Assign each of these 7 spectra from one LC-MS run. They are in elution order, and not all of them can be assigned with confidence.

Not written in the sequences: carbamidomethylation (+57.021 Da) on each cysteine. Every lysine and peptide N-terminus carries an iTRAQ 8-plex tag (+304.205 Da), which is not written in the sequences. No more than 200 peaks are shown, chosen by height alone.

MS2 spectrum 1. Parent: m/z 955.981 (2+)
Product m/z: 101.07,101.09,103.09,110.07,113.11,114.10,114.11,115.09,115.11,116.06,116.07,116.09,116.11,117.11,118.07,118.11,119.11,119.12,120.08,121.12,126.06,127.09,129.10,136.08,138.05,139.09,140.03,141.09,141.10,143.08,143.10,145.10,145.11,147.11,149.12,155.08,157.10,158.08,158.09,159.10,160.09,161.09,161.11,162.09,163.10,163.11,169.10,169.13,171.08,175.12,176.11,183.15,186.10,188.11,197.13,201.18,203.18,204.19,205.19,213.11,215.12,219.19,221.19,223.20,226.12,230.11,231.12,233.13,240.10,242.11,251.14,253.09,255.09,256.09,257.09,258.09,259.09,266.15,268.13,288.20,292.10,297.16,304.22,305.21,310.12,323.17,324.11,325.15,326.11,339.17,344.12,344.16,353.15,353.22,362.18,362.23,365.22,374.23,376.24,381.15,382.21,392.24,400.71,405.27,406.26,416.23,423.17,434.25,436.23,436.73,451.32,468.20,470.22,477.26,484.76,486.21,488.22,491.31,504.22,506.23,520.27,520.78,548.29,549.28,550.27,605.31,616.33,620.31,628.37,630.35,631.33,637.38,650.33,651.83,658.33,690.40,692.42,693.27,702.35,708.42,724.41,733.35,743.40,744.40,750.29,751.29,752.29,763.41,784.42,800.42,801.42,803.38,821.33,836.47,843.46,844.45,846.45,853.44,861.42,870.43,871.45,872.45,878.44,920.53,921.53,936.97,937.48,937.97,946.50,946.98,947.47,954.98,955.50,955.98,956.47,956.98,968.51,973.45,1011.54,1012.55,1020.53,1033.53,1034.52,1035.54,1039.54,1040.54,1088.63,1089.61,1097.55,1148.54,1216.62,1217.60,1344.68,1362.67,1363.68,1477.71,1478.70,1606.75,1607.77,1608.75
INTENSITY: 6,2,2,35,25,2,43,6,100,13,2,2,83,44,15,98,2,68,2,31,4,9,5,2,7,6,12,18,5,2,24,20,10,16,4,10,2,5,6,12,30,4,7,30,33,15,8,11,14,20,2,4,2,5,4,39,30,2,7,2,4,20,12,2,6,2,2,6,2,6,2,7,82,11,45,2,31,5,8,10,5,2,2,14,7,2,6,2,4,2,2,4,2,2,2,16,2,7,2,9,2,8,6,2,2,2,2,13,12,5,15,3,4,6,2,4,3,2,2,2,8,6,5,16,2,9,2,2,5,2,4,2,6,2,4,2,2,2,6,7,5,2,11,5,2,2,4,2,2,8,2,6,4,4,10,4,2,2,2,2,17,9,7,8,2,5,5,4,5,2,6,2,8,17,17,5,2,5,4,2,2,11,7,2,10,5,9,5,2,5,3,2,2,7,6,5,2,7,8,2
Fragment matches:
ion	m/z
y(1)	175.12
y(2)	288.20
y(8)	946.50
y(9)	1033.53
y(10)	1148.54
y(11)^2	631.33
y(12)	1362.67
y(13)	1477.71
b(1)	434.25
b(2)	549.28
b(3)	650.33
b(4)	763.41
b(5)	878.44
y(1)-NH3	158.09
y(12)-H2O	1344.68
b(12)-NH3	1606.75
a(1)	406.26
precursor-H2O^2	946.98
precursor-NH3^2	947.47
precursor^2	955.98
imm Q	101.07
cleaved tag	305.21
tag reporter	113.11
tag reporter	114.10
tag reporter	114.11
tag reporter	115.11
tag reporter	116.11
tag reporter	117.11
tag reporter	118.11
tag reporter	119.11
tag reporter	119.12
tag reporter	121.12
y(9) iso1	1034.52
y(12) iso1	1363.68
y(13) iso1	1478.70
Potential peptides:
  EDTLDSTATQQELR, probable, 90%
Molecular formula: C71[13C]7H131N22[15N]O32
Share of listed intensity explained: 36%
Bonds covered: 8 of 13
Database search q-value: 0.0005
Order not shown by the fragments: T7-E12

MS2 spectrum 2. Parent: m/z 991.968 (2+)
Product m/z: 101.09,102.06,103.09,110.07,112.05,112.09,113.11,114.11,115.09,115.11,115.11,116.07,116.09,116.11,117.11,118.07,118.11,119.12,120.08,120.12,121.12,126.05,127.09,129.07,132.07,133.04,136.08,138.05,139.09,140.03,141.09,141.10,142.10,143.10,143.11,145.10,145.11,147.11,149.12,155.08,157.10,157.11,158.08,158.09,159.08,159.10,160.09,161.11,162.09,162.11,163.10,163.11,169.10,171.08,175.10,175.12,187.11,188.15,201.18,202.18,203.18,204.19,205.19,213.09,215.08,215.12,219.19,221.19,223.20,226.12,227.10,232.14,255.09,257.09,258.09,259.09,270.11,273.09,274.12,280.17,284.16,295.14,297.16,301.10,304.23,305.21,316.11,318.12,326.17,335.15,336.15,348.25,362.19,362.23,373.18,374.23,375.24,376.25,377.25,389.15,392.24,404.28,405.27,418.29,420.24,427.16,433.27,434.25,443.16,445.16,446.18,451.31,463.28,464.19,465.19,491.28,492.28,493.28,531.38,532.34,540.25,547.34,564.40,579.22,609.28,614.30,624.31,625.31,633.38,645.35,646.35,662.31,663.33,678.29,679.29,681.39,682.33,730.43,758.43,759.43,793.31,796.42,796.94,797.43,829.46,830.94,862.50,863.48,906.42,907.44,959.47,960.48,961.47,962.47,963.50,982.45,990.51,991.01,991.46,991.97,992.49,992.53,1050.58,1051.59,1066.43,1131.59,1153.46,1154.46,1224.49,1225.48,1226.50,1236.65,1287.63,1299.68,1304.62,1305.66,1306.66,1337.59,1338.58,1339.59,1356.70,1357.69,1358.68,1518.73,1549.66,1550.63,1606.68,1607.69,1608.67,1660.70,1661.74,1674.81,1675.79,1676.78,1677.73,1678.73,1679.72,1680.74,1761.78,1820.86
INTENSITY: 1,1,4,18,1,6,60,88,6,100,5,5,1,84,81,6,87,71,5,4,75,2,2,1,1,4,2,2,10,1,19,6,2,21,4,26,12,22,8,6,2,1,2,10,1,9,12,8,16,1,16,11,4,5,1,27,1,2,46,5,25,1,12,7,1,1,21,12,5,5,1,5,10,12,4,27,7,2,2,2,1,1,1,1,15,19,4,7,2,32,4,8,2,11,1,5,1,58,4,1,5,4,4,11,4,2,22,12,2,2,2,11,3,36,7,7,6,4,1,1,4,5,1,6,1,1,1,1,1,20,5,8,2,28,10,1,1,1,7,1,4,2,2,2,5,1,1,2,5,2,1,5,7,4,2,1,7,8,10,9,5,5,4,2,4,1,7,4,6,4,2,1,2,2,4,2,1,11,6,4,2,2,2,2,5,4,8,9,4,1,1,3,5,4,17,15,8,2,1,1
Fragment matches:
ion	m/z
y(1)	175.12
y(2)	335.15
y(3)	464.19
y(4)	579.22
y(5)	678.29
y(6)	793.31
y(8)	1066.43
y(9)	1153.46
y(10)	1224.49
y(11)	1337.59
y(13)	1549.66
y(14)	1606.68
b(1)	376.25
b(2)	433.27
b(4)	645.35
b(5)	758.43
b(6)	829.46
b(10)	1304.62
b(12)	1518.73
y(1)-H2O	157.11
y(1)-NH3	158.09
y(2)-NH3	318.12
y(3)-H2O	446.18
a(1)	348.25
a(2)	405.27
precursor-H2O^2	982.45
internal GPD	270.11
internal PDL	326.17
internal CLD	389.15
imm E	102.06
imm R-NH3	112.09
imm C(cam)	133.04
tag reporter	113.11
tag reporter	114.11
tag reporter	115.11
tag reporter	115.11
tag reporter	116.11
tag reporter	117.11
tag reporter	118.11
tag reporter	119.12
tag reporter	120.12
tag reporter	121.12
y(2) iso1	336.15
b(1) iso1	377.25
y(3) iso1	465.19
b(4) iso1	646.35
y(5) iso1	679.29
b(5) iso1	759.43
y(9) iso1	1154.46
y(14) iso1	1607.69
Potential peptides:
  AGPDLASCLDVDECR as its M+1 isotope, secure, 99%
Molecular formula: C73[13C]7H132N23[15N]O30S2
Share of listed intensity explained: 55%
Bonds covered: 12 of 14
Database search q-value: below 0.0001
Order not shown by the fragments: P3-D4, C8-L9

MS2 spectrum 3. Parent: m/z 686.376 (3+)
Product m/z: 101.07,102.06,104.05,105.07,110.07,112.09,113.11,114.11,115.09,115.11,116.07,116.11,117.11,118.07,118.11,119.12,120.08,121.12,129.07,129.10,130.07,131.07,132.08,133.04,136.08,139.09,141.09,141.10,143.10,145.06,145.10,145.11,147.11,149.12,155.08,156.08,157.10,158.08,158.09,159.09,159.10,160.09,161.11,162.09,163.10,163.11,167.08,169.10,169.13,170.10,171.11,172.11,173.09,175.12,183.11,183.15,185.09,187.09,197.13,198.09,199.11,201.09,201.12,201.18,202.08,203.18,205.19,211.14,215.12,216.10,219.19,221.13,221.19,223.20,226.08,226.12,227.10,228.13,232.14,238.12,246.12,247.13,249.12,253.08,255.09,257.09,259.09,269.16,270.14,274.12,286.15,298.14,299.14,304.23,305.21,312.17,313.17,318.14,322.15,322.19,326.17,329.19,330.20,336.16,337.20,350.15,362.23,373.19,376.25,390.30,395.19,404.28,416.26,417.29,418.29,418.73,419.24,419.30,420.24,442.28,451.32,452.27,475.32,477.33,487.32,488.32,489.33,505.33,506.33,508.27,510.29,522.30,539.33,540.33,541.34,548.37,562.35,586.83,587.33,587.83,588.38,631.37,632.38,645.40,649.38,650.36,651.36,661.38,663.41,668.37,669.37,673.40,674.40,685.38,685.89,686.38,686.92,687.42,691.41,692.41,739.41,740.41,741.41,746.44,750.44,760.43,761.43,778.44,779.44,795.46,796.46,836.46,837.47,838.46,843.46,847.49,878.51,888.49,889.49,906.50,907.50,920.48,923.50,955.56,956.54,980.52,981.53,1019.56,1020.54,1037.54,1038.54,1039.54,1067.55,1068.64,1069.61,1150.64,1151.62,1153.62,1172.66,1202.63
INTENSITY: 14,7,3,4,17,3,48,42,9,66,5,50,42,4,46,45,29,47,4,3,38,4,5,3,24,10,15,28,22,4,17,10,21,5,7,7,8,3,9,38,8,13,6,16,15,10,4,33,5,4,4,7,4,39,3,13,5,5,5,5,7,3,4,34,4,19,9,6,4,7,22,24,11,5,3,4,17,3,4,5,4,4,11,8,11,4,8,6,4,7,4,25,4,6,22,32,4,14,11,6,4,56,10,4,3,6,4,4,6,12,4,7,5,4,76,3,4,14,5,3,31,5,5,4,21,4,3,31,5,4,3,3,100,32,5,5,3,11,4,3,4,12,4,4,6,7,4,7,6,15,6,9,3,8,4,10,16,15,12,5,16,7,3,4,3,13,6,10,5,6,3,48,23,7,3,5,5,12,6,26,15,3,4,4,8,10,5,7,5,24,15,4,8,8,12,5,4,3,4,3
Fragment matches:
ion	m/z
y(1)	175.12
y(2)	232.14
y(3)	329.19
y(4)	442.28
y(5)	539.33
y(6)	668.37
y(7)	739.41
y(8)	836.46
y(8)^2	418.73
y(9)	923.50
y(10)	980.52
y(11)	1037.54
b(1)	418.29
b(2)	505.33
b(3)	691.41
b(4)	778.44
b(5)	906.50
y(1)-NH3	158.09
y(2)-NH3	215.12
y(3)-NH3	312.17
y(5)-NH3	522.30
y(6)-H2O	650.36
b(2)-H2O	487.32
b(3)-H2O	673.40
b(4)-H2O	760.43
b(5)-H2O	888.49
a(1)	390.30
a(2)	477.33
a(3)	663.41
a(4)	750.44
a(5)	878.51
internal PA-CO	141.10
internal GS	145.06
internal PG	155.08
internal SP-CO	157.10
internal SP-H2O	167.08
internal PA	169.10
internal LG	171.11
internal AE-CO	173.09
internal PI-CO	183.15
internal SP	185.09
internal SQ-H2O	198.09
internal EP-CO	199.11
internal AE	201.09
internal GGS	202.08
internal PI	211.14
internal SQ	216.10
internal EP	227.10
internal LGG	228.13
internal SW-CO	246.12
internal SW	274.12
internal PAE	298.14
internal PAEP	395.19
internal PAEPI	508.27
imm Q	101.07
imm E	102.06
imm R-NH3	112.09
imm W	159.09
tag reporter	113.11
tag reporter	114.11
tag reporter	115.11
tag reporter	116.11
tag reporter	117.11
tag reporter	118.11
tag reporter	119.12
tag reporter	121.12
internal PA iso1	170.10
internal PAE iso1	299.14
y(3) iso1	330.20
y(8)^2 iso1	419.24
b(1) iso1	419.30
b(2)-H2O iso1	488.32
b(2)-H2O iso2	489.33
b(2) iso1	506.33
y(5) iso1	540.33
y(5) iso2	541.34
y(6) iso1	669.37
b(3)-H2O iso1	674.40
b(3) iso1	692.41
y(7) iso1	740.41
y(7) iso2	741.41
b(4)-H2O iso1	761.43
b(4) iso1	779.44
y(8) iso1	837.47
y(8) iso2	838.46
b(5)-H2O iso1	889.49
b(5) iso1	907.50
y(11) iso1	1038.54
y(11) iso2	1039.54
Potential peptides:
  LSWSQLGGSPAEPIPGR as its M+1 isotope, secure, 99%
Molecular formula: C85[13C]7H146N25[15N]O27
Share of listed intensity explained: 61%
Bonds covered: 16 of 16
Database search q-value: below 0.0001
Order not shown by the fragments: none

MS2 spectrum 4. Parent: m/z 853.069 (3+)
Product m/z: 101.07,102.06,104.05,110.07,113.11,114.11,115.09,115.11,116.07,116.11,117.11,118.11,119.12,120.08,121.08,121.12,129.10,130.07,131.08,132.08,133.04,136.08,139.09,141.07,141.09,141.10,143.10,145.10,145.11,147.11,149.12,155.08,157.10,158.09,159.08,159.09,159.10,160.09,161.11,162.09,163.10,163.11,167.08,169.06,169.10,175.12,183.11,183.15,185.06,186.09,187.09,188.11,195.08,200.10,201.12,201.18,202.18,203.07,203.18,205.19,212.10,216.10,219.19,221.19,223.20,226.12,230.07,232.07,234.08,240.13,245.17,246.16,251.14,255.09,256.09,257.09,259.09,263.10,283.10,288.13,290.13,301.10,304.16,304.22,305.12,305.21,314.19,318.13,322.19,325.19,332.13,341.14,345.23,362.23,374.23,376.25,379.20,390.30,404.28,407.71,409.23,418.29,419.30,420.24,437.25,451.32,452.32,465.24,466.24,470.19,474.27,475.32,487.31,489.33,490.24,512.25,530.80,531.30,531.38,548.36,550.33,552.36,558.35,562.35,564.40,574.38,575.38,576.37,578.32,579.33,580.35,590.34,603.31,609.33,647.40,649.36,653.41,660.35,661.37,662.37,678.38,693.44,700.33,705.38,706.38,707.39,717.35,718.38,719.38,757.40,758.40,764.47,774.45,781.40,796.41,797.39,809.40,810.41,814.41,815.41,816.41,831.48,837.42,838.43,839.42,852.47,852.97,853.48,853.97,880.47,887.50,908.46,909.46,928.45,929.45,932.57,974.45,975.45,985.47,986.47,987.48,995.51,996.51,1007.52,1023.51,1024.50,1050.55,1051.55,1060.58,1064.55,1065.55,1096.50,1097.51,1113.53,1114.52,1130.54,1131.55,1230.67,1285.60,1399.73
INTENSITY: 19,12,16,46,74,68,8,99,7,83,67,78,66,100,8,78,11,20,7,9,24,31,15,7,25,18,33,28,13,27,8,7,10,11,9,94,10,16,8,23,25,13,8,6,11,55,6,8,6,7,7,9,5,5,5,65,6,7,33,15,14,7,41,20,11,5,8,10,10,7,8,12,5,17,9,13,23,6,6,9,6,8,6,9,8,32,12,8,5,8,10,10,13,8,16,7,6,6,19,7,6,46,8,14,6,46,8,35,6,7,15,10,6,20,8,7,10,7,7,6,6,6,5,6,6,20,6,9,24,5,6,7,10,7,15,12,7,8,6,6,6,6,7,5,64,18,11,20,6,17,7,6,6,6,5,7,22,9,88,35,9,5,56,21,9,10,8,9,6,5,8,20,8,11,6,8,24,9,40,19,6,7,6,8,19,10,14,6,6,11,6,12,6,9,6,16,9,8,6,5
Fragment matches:
ion	m/z
y(1)	175.12
y(2)	246.16
y(3)	345.23
y(4)	474.27
y(5)	603.31
y(6)	717.35
y(7)	814.41
y(7)^2	407.71
y(8)	928.45
y(9)	985.47
y(10)	1113.53
b(1)	465.24
b(2)	578.32
b(3)	706.38
b(4)	837.42
b(5)	1023.51
b(7)	1285.60
y(1)-NH3	158.09
y(6)-NH3	700.33
y(7)-NH3	797.39
y(10)-NH3	1096.50
a(1)	437.25
a(2)	550.33
a(5)	995.51
internal PNE	341.14
internal PNEE	470.19
imm Q	101.07
imm E	102.06
imm M	104.05
imm C(cam)	133.04
imm W	159.09
tag reporter	113.11
tag reporter	114.11
tag reporter	115.11
tag reporter	116.11
tag reporter	117.11
tag reporter	118.11
tag reporter	119.12
tag reporter	121.12
b(1) iso1	466.24
b(2) iso1	579.33
b(3) iso1	707.39
y(7) iso1	815.41
y(7) iso2	816.41
b(4) iso1	838.43
b(4) iso2	839.42
y(8) iso1	929.45
y(9) iso1	986.47
y(9) iso2	987.48
a(5) iso1	996.51
y(10)-NH3 iso1	1097.51
y(10) iso1	1114.52
Potential peptides:
  CIQMWFDSAQGNPNEEVAR as its M+1 isotope, secure, 99%
Molecular formula: C102[13C]7H166N31[15N]O35S2
Share of listed intensity explained: 45%
Bonds covered: 16 of 18
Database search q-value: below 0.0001
Order not shown by the fragments: F6-D7, S8-A9

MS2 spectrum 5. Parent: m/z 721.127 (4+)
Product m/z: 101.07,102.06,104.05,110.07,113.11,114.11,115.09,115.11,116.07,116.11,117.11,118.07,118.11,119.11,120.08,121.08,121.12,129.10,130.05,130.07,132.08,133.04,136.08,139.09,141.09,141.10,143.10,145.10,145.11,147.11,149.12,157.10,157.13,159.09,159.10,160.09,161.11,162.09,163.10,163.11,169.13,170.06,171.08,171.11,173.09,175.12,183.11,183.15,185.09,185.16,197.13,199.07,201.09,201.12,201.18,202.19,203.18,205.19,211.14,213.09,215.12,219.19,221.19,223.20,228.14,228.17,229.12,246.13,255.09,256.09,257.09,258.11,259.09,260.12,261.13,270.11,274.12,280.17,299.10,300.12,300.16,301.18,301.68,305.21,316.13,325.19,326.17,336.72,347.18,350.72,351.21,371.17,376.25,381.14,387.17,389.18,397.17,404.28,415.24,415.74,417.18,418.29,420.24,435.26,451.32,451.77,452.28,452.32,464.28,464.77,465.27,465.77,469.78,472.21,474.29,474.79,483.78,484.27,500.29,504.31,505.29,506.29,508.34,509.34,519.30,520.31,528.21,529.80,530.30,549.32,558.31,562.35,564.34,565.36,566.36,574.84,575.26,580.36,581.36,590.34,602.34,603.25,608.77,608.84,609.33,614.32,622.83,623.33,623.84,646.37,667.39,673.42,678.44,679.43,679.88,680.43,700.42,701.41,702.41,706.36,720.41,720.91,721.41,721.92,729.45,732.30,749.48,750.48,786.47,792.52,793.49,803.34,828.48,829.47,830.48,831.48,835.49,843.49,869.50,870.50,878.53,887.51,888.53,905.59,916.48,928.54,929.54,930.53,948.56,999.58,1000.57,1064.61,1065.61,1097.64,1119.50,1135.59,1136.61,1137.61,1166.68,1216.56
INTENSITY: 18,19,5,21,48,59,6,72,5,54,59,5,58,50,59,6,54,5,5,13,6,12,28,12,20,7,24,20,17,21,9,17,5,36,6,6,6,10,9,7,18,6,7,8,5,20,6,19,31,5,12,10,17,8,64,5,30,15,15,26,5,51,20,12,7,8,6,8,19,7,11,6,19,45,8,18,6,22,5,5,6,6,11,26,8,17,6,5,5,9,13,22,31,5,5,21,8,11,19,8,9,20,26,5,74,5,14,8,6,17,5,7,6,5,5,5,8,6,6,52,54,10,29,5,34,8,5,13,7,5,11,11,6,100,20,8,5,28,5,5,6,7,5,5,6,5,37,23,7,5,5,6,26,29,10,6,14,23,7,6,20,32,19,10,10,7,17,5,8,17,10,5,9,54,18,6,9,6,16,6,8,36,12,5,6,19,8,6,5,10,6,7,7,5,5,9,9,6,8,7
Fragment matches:
ion	m/z
y(1)	451.32
y(2)	508.34
y(3)	565.36
y(4)	678.44
y(5)	749.48
y(6)	878.53
y(7)	1064.61
b(1)	376.25
b(2)	505.29
b(3)	602.34
b(4)	701.41
b(5)	829.47
b(6)	928.54
b(7)	999.58
a(4)	673.42
internal LGG	228.14
internal AEG	258.11
internal PDG	270.11
internal VAE	300.16
internal PVQ	325.19
internal Q(+0.98)PV	326.17
internal WEA	387.17
internal PDGF	417.18
internal PDGFWE	732.30
imm Q	101.07
imm E	102.06
imm W	159.09
tag reporter	113.11
tag reporter	114.11
tag reporter	115.11
tag reporter	116.11
tag reporter	117.11
tag reporter	118.11
tag reporter	119.11
tag reporter	121.12
y(1) iso1	452.32
b(2) iso1	506.29
y(2) iso1	509.34
y(3) iso1	566.36
b(4) iso1	702.41
y(5) iso1	750.48
b(5) iso1	830.48
b(5) iso2	831.48
b(6) iso1	929.54
b(6) iso2	930.53
y(7) iso1	1065.61
Potential peptides:
  AQ(+0.98)PVQVAEGSEPDGFWEALGGK, favoured, 80%
  AQPVQ(+0.98)VAEGSEPDGFWEALGGK, outside chance, 15%

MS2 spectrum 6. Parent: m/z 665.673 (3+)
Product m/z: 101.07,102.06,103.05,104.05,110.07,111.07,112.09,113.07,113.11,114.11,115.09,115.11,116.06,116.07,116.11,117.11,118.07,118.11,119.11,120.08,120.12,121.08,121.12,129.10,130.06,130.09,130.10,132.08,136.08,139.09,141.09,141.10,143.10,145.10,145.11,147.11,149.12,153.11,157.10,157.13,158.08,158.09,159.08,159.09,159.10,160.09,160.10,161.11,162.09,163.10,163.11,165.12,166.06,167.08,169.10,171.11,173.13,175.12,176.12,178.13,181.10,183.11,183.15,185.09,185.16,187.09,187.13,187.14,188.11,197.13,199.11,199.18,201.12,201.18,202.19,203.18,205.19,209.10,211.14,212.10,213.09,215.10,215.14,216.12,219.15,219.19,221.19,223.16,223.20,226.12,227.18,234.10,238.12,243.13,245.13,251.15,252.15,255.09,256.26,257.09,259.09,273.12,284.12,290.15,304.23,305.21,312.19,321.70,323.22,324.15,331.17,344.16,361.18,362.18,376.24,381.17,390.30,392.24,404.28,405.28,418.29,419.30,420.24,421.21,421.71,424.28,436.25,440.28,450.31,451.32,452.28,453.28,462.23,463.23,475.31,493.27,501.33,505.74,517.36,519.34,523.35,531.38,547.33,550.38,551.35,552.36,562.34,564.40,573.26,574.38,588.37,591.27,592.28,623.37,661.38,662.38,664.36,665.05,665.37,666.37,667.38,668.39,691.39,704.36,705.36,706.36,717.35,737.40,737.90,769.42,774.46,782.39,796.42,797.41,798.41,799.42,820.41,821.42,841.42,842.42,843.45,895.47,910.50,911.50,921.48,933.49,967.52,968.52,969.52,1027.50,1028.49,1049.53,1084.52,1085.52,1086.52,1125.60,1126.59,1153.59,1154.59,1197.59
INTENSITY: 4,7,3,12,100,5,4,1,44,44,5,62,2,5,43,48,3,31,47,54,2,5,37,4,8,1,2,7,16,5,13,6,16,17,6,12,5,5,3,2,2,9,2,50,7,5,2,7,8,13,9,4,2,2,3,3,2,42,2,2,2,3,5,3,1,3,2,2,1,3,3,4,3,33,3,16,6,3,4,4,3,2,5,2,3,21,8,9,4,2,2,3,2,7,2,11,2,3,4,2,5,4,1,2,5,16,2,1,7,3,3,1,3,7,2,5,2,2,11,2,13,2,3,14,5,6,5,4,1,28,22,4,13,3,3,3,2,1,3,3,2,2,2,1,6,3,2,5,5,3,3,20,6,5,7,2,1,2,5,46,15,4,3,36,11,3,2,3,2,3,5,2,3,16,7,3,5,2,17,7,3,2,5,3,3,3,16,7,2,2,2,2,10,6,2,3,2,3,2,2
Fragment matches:
ion	m/z
y(1)	175.12
y(2)	290.15
y(3)	361.18
y(3)^2	181.10
y(4)	462.23
y(5)	591.27
y(6)	704.36
y(7)	841.42
y(7)^2	421.21
y(8)	1027.50
y(9)	1084.52
y(10)	1197.59
b(1)	452.28
b(2)	551.35
b(4)	797.41
b(5)	910.50
b(6)	967.52
b(7)	1153.59
y(1)-NH3	158.09
y(2)-NH3	273.12
y(3)-NH3	344.16
y(5)-H2O	573.26
y(8)-NH3^2	505.74
a(1)	424.28
a(2)	523.35
a(4)	769.42
a(7)	1125.60
internal LG	171.11
internal VD	215.10
internal LE-CO	215.14
internal HL-CO	223.16
internal LE	243.13
internal ML	245.13
internal HL	251.15
internal WH	324.15
internal GWH	381.17
imm E	102.06
imm M	104.05
imm H	110.07
imm R-NH3	112.09
imm W	159.09
tag reporter	113.11
tag reporter	114.11
tag reporter	115.11
tag reporter	116.11
tag reporter	117.11
tag reporter	118.11
tag reporter	119.11
tag reporter	120.12
tag reporter	121.12
imm H iso1	111.07
imm W iso1	160.10
y(1) iso1	176.12
internal HL iso1	252.15
y(7)^2 iso1	421.71
b(1) iso1	453.28
y(4) iso1	463.23
y(5) iso1	592.28
y(6) iso1	705.36
y(6) iso2	706.36
b(4) iso1	798.41
b(4) iso2	799.42
y(7) iso1	842.42
b(5) iso1	911.50
b(6) iso1	968.52
b(6) iso2	969.52
y(9) iso1	1085.52
y(9) iso2	1086.52
b(7) iso1	1154.59
Potential peptides:
  FVDMLGWHLETADR as its M+1 isotope, secure, 99%
Molecular formula: C83[13C]7H136N23[15N]O25S
Share of listed intensity explained: 56%
Bonds covered: 12 of 13
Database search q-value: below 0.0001
Order not shown by the fragments: D3-M4

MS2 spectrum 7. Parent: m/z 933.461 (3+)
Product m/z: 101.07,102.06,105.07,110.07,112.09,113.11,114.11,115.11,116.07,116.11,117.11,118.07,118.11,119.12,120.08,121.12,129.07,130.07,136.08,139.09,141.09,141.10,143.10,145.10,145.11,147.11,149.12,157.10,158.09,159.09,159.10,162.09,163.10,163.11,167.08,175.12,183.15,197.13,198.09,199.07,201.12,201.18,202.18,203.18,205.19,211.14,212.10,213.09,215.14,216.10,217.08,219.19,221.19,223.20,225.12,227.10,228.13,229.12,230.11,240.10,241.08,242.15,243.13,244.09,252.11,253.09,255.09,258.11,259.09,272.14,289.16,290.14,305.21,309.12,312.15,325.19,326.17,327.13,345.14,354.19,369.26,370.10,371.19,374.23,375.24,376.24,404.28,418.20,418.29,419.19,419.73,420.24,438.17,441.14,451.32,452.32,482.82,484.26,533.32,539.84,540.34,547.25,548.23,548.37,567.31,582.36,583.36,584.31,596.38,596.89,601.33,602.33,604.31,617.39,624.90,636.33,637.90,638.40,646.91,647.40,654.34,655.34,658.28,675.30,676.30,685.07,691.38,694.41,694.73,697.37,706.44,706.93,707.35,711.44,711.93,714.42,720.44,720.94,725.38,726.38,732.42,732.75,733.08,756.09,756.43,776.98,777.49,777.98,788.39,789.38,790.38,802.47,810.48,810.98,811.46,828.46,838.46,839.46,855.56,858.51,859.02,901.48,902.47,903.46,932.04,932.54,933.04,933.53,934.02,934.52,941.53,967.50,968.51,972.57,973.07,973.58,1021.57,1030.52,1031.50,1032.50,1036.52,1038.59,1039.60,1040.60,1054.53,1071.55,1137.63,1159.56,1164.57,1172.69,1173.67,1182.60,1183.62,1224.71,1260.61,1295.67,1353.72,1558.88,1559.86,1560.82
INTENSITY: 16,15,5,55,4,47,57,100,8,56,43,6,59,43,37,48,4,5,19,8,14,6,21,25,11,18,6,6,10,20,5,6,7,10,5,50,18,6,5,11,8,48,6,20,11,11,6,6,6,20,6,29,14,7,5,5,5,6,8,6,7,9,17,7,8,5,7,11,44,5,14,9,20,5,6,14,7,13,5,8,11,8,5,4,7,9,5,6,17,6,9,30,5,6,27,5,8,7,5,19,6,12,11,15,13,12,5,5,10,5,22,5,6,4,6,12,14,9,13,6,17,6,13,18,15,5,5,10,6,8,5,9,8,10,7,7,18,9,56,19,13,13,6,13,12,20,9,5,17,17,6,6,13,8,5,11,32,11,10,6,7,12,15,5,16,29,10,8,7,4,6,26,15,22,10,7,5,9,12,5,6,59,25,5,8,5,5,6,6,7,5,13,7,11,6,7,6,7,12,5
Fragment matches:
ion	m/z
y(1)	175.12
y(2)	289.16
y(3)	418.20
y(4)	547.25
y(5)	675.30
y(6)	788.39
y(7)	901.48
y(8)	1030.52
b(1)	420.24
b(2)	567.31
b(3)	654.34
b(4)	725.38
b(5)	838.46
b(6)	967.50
b(7)	1054.53
b(8)	1182.60
b(9)	1295.67
y(1)-NH3	158.09
y(2)-NH3	272.14
y(5)-NH3	658.28
b(3)-H2O	636.33
b(7)-H2O	1036.52
b(8)-H2O	1164.57
internal ESQ-H2O	327.13
internal ESQ	345.14
internal QEL	371.19
imm Q	101.07
imm E	102.06
imm R-NH3	112.09
tag reporter	113.11
tag reporter	114.11
tag reporter	115.11
tag reporter	116.11
tag reporter	117.11
tag reporter	118.11
tag reporter	119.12
tag reporter	121.12
b(3) iso1	655.34
b(4) iso1	726.38
b(5) iso1	839.46
Potential peptides:
  DFSALESQLQDTQELLQEENR as its M+1 isotope, probable, 85%
  anything else, outside chance, 15%
Molecular formula: C111[13C]7H189N32[15N]O45
Share of listed intensity explained: 35%
Bonds covered: 17 of 20
Order not shown by the fragments: Q10-Q13

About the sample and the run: Species of origin: Homo sapiens. Sample conditions: material: uterosacral ligament connective tissue. The peptides result from digestion with trypsin. Spectra were acquired on Q Exactive.